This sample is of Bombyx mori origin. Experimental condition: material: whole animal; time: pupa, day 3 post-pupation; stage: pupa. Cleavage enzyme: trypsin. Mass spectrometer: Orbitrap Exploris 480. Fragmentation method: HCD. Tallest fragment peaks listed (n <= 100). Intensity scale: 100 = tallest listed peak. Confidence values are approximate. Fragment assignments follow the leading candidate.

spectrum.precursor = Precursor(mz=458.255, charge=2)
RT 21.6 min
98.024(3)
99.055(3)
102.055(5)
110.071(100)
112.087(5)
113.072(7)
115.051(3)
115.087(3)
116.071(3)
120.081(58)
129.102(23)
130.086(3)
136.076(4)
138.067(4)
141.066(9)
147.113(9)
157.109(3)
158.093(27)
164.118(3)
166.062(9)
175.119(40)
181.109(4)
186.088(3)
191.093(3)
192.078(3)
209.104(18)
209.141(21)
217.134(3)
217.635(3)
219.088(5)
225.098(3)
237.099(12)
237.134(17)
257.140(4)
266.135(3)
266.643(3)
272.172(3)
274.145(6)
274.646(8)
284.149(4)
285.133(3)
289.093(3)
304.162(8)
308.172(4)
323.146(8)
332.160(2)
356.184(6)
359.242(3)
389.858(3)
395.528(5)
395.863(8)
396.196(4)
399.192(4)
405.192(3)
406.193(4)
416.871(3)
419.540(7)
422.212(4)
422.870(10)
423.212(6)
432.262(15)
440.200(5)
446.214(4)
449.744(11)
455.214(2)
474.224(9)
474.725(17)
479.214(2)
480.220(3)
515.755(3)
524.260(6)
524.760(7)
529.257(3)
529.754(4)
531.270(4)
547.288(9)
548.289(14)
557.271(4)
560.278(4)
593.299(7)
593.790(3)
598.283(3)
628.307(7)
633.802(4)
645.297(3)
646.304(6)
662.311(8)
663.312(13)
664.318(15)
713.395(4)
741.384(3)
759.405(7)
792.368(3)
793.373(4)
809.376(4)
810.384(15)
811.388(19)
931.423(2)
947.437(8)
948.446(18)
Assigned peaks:
102.055 → E immonium
112.087 → R-17 immonium
157.109 → y1-18
158.093 → y1-17
175.119 → y1
359.242 → y3
449.744 → prec-17^2
557.271 → b5
628.307 → b6
713.395 → a7
741.384 → b7
759.405 → y7
Putative peptide: RAAEEALR (high, 90%)
PTMs: none
Chemical formula: C37H66N14O13
Calculated mass: 914.4934 Da
Share of listed intensity explained: 14%
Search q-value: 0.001
Measured neutral mass: 914.495 Da